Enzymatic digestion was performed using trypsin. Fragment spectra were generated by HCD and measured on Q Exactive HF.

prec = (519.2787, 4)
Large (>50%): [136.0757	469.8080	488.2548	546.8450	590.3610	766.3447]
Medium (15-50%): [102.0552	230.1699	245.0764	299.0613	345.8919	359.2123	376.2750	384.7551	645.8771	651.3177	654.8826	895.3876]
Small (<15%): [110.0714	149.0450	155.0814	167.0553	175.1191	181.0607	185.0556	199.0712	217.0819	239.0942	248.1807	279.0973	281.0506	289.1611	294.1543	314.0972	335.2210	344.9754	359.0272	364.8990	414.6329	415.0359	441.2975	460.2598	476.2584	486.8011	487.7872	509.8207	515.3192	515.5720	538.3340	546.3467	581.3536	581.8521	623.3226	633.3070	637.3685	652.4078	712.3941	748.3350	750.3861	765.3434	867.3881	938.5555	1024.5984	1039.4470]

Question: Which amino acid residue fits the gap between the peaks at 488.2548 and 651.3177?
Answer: The step is 163.0629; tyrosine (Y) has residue mass 163.0633 and matches it.

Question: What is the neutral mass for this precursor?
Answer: Subtract 1.00728 from the m/z and multiply the result by 4: 2073.086 Da.

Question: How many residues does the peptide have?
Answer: It contains 14 residues.

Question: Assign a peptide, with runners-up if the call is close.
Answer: (+229.16)-EEYDESGPGIVHRK(+229.16) (confidence 99%)

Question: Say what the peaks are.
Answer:
102.0552 imm E
110.0714 imm H
136.0757 imm Y
155.0814 GP internal
199.0712 ES-H2O internal
217.0819 ES internal
230.1699 tag ion
245.0764 DE internal
279.0973 YD internal
335.2210 y3++
345.8919 y7+++
359.2123 b1
364.8990 y8+++
376.2750 y1
384.7551 y4++
441.2975 y5++
460.2598 a2
469.8080 y6++
488.2548 b2
509.8207 y7-NH3++
538.3340 y8-NH3++
546.8450 y8++
581.3536 y9-H2O++
581.8521 y9-NH3++
590.3610 y9++
623.3226 a3
633.3070 b3-H2O
645.8771 y10-H2O++
651.3177 b3
652.4078 y3-NH3
654.8826 y10++
712.3941 y11++
748.3350 b4-H2O
766.3447 b4
867.3881 a5
895.3876 b5
1039.4470 b7

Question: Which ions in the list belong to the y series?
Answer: y1, y3, y4, y5, y6, y7, y8, y9, y10 and y11.

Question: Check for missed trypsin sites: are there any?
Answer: Missed after R13; count 1.

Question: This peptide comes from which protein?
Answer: Skeletal muscle actin 1 (ActSK1, A0A0B5J9E4), residues 361 to 374.

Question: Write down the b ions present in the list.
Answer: b1, b2, b3, b4, b5 and b7.